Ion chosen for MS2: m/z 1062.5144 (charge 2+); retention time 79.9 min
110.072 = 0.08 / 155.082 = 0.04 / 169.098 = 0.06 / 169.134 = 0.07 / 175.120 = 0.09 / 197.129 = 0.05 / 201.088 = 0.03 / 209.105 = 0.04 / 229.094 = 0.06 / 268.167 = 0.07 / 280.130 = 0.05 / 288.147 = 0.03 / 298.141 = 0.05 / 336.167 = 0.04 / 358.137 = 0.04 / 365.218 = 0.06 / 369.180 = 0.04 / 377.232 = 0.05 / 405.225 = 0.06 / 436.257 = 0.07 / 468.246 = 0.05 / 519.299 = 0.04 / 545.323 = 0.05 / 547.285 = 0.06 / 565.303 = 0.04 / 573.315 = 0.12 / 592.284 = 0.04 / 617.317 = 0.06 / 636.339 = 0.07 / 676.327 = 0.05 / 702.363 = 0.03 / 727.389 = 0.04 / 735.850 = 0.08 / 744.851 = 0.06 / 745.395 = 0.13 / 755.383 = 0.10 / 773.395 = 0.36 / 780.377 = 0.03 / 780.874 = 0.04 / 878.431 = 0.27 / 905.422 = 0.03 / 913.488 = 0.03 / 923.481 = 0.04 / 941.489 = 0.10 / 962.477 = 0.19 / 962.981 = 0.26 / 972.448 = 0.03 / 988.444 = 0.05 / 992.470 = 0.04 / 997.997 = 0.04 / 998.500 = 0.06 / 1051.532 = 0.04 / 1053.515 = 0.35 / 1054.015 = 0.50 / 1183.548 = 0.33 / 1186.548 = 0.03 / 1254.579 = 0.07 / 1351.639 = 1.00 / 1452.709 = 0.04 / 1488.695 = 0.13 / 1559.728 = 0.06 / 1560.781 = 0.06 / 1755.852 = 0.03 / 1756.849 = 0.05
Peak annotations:
- y(12), 1351.639
- p-NH3^2+, 1054.015
- b(8), 773.395
- p-H2O^2+, 1053.515
- y(10), 1183.548
- y(16)^2+, 878.431
- y(18)^2+ 13C, 962.981
- y(18)^2+, 962.477
- y(13), 1488.695
- int(PAPVAH), 573.315
- b(10), 941.489
- b(8)-H2O, 755.383
- y(1), 175.120
- y(13)-H2O^2+, 735.850
- imm H, 110.072
- int(PV-CO), 169.134
- int(APV), 268.167
- int(PAPVA), 436.257
- b(7), 636.339
- y(11), 1254.579
- int(PVAH), 405.225
- y(4), 617.317
- int(PAPV), 365.218
- b(6)-H2O, 547.285
- y(13)^2+, 744.851
- y(19)^2+ 13C, 998.500
- int(AP), 169.098
- y(14), 1559.728
- y(12)^2+, 676.327
- y(16) 13C, 1756.849
- int(PV), 197.129
- b(3)-H2O, 280.130
- b(3), 298.141
- int(AH), 209.105
- y(10)^2+, 592.284
- y(19)^2+, 997.997
- b(4), 369.180
- b(10)-H2O, 923.481
- int(PG), 155.082
- y(14)^2+ 13C, 780.874
- b(6), 565.303
- y(16), 1755.852
- a(10), 913.488
- y(17)-NH3^2+, 905.422
- b(2), 201.088
- y(14)^2+, 780.377
- y(7), 972.448
Peptide candidates:
- EAPAPVAHPAPGGPEEQWQR | near certain
Cleavages seen: 12 of 19 | Protein: Zinc finger protein 512B (ZNF512B, Q96KM6) | Location: 483-502 | Neutral mass: 2123.014 Da | Residues whose order the peaks leave open: P5-V6, P11-G13, P14-E16, Q17-Q19

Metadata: The sample under study is from Homo sapiens. Conditions of this sample: material: cultured cells; method: SILAC triplex (light, medium, heavy), Q Exactive HCD DDA; mixed cell types: embryonic stem cells, embryonic stem cell-derived MSC, bone marrow-derived MSC; extract: nuclear protein fraction; fraction: 2. Digestion enzyme: trypsin. The fragments were produced by HCD.